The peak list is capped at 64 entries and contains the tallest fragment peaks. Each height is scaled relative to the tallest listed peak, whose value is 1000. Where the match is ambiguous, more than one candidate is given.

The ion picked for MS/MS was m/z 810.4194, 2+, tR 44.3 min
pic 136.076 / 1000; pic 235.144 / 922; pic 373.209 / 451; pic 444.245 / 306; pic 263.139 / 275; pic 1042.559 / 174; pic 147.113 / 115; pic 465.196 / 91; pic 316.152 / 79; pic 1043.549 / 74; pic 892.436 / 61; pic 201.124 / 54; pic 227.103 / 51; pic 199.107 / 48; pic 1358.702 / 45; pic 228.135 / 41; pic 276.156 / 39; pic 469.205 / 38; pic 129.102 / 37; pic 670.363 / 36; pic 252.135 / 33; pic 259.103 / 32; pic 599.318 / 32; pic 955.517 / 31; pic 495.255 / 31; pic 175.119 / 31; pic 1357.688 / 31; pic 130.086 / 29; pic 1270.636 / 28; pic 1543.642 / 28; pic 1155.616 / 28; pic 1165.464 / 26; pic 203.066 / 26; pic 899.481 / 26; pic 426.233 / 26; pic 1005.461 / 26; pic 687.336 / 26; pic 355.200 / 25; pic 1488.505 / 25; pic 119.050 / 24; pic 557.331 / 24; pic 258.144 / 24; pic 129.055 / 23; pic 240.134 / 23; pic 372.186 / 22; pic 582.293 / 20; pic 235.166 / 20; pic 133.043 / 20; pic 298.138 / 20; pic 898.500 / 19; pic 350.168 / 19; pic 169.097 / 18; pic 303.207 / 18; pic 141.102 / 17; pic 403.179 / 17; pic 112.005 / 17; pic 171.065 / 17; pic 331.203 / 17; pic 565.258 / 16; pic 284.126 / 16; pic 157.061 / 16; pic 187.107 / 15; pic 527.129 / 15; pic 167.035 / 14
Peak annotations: 129.102 (y_1-H2O), 130.086 (y_1-NH3), 136.076 (Y immonium), 141.102 (AP-CO internal), 147.113 (y_1), 169.097 (AP internal), 187.107 (VS internal), 199.107 (PE-CO internal), 201.124 (IS internal), 203.066 (SD internal), 227.103 (PE internal), 228.135 (NL internal), 235.144 (a_2), 258.144 (y_2-H2O), 259.103 (SGN internal), 263.139 (b_2), 276.156 (y_2), 298.138 (APE internal), 316.152 (SDI internal), 350.168 (b_3), 355.200 (y_3-H2O), 372.186 (ISGN internal), 373.209 (y_3), 426.233 (y_4-H2O), 444.245 (y_4), 465.196 (b_4), 557.331 (y_5), 898.500 (y_8), 955.517 (y_9), 1042.559 (y_10), 1357.688 (y_13), 1358.702 (y_13 13C)
Peptide: YVSDISGNLNIAPEK - near certain
Formula: C71H114N18O25 | Monoisotopic mass: 1618.8203 Da | Precursor error: +2.5 ppm | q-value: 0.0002 | Measured neutral mass: 1618.824 Da

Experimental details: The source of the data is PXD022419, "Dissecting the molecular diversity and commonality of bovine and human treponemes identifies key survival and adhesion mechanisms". Conditions of this sample: organism: Treponema pedis; material: cell pellet. Protein cleavage by trypsin. Instrument used: Q Exactive.